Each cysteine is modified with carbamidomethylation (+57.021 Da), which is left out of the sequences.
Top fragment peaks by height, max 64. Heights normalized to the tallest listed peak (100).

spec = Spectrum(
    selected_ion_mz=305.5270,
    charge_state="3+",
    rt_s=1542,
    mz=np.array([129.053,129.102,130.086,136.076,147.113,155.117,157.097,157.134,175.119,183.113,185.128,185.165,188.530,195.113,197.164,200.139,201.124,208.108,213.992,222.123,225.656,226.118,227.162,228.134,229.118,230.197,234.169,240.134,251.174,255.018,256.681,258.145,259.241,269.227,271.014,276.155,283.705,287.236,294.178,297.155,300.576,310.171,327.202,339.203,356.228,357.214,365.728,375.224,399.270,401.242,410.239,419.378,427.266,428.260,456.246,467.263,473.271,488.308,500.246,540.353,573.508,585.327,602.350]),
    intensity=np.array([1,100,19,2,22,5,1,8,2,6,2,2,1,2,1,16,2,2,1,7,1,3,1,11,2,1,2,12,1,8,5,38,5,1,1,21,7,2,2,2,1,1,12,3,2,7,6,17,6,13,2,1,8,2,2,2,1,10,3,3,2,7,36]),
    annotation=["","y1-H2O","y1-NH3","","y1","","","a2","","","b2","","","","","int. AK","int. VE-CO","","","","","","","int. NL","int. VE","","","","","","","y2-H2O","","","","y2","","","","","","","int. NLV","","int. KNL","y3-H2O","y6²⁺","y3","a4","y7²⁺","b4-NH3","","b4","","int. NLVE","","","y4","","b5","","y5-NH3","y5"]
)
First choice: LAKNLVEK 50% or IAKNLVEK 50%
Precursor neutral mass: 913.559 Da

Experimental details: The sample was taken from Homo sapiens. The digest was prepared with trypsin. Fragmented by HCD.